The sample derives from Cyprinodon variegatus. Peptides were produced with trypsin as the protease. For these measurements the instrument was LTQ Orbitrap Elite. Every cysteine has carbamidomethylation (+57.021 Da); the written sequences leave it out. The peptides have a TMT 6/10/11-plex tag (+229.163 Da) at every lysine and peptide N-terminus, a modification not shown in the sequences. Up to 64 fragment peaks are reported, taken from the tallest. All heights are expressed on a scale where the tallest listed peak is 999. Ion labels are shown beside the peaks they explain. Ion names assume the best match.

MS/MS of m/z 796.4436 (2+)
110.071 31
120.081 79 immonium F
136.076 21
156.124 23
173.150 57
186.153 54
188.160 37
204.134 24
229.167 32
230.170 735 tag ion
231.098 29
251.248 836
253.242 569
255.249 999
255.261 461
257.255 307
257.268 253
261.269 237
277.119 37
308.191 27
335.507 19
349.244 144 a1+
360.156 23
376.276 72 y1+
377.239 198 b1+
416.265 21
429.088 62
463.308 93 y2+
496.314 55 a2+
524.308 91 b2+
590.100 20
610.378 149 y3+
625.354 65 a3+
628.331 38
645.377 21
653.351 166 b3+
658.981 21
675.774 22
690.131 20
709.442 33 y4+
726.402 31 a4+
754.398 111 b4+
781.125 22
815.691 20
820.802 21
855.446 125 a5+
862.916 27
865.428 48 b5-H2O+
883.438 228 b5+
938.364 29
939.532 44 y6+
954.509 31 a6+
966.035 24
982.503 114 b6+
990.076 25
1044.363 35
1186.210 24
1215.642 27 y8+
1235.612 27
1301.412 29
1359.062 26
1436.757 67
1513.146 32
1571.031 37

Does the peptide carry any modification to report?
Modifications to report: none.

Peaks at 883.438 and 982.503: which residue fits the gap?
The residue matching the gap of 99.065 is valine (V), residue mass 99.068.

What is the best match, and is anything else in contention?
1. FFETEVFSK (0.99)

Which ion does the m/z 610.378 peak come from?
mz=610.378; ion=y3+; description=the last 3 residues (FSK), charge 1+

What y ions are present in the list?
y1, y2, y3, y4, y6 and y8.

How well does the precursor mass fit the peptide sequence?
Calc. m/z 796.4422, error +1.7 ppm.